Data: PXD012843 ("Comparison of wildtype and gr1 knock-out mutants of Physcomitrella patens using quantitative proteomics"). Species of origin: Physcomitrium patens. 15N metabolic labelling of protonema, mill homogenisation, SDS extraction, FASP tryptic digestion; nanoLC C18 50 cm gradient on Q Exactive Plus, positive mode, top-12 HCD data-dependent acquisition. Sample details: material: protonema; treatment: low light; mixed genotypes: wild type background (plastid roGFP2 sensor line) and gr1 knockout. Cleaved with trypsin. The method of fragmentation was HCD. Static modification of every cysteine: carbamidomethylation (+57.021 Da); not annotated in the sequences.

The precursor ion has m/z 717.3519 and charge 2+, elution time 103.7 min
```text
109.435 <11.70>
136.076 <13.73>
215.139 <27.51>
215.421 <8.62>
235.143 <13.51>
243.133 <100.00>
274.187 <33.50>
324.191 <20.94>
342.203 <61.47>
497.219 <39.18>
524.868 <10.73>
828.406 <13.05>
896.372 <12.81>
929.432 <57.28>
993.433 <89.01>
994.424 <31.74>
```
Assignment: ELVVPGSDTM(+15.99)DVR (confidence 0.90)
Modified residues: oxidation on M10
Monoisotopic mass: 1432.6868 Da
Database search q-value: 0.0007
Protein: CCT-theta (LOC112292691, A9U1I5)
Protein positions: 147-159
Taxon: Physcomitrium patens
Neutral mass: 1432.689 Da
Peak identities: {"a(2)": 215.139, "b(2)": 243.133, "y(2)": 274.187, "b(3)-H2O": 324.191, "b(3)": 342.203, "y(9)(2+)": 497.219, "y(8)": 896.372, "y(9)-CH4SO": 929.432, "y(9)": 993.433}